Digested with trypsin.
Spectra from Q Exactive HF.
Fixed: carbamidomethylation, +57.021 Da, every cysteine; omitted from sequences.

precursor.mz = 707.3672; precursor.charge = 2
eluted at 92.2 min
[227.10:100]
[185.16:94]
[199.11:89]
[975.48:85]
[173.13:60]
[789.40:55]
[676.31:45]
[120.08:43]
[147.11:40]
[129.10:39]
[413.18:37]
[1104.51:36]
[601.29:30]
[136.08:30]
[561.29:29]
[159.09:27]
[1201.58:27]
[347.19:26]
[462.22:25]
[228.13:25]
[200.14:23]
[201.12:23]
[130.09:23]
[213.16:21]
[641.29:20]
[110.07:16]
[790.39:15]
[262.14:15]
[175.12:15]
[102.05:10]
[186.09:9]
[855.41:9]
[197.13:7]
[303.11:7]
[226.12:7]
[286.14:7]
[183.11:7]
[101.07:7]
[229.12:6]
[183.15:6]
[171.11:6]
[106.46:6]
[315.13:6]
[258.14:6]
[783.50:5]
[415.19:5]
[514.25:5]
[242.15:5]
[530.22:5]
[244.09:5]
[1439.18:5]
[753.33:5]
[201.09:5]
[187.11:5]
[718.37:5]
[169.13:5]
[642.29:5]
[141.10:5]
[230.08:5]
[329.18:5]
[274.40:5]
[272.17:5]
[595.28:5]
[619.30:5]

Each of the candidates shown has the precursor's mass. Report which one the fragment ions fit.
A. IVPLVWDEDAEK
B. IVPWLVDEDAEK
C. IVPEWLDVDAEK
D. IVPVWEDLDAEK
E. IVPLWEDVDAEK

C, sequence IVPEWLDVDAEK.

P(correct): 99%
Fragment ions:
m/z 147.11: y1+
m/z 347.19: y3+
m/z 462.22: y4+
m/z 561.29: y5+
m/z 676.31: y6+
m/z 789.40: y7+
m/z 975.48: y8+
m/z 1104.51: y9+
m/z 1201.58: y10+
m/z 601.29: y10++
m/z 213.16: b2+
m/z 129.10: y1-H2O+
m/z 130.09: y1-NH3+
m/z 258.14: y2-H2O+
m/z 329.18: y3-H2O+
m/z 185.16: a2+
m/z 169.13: internal VP-CO
m/z 197.13: internal VP
m/z 199.11: internal PE-CO
m/z 201.09: internal AE
m/z 201.12: internal LD-CO
m/z 227.10: internal PE
m/z 229.12: internal LD
m/z 286.14: internal VDA
m/z 413.18: internal PEW
m/z 415.19: internal WLD
m/z 641.29: internal PEWLD
m/z 102.05: E immonium
m/z 159.09: W immonium
m/z 642.29: internal PEWLD iso1
m/z 790.39: y7+ iso1